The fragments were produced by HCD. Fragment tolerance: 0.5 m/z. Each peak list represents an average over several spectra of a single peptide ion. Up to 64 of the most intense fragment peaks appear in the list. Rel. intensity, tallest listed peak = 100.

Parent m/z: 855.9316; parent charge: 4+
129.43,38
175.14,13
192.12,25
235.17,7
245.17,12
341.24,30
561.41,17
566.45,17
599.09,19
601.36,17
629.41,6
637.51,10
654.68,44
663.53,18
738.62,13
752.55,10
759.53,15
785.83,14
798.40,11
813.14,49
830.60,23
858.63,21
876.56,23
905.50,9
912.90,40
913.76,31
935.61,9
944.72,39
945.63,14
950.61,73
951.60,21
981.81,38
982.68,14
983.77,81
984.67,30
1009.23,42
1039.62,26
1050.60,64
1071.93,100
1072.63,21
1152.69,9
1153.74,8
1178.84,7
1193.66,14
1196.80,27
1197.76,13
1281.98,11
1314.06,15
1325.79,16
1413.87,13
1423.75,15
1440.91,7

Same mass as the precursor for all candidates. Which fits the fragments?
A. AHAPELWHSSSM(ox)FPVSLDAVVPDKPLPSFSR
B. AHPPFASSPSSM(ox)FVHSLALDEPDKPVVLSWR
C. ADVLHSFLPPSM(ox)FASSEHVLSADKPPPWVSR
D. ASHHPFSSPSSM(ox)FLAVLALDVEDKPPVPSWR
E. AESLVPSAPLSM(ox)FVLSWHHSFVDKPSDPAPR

Choice B (AHPPFASSPSSM(ox)FVHSLALDEPDKPVVLSWR). Count of matched b and y ions: 8 for A, 20 for B, 6 for C, 3 for D and 5 for E.

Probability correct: 0.99
Ion assignments: {"175.14": "y1", "561.41": "y4", "599.09": "y10^2+", "654.68": "y17^3+", "663.53": "y11^2+", "759.53": "y6", "785.83": "y20^3+", "813.14": "y14^2+ or b23^3+", "876.56": "y23^3+", "905.50": "y24^3+", "912.90": "y16^2+", "981.81": "y17^2+", "1039.62": "b20-H2O^2+ or y28^3+", "1071.93": "y29^3+", "1152.69": "b22-H2O^2+", "1196.80": "y10", "1197.76": "y10 iso1", "1314.06": "y23^2+", "1325.79": "y11", "1423.75": "y12-NH3", "1440.91": "y12"}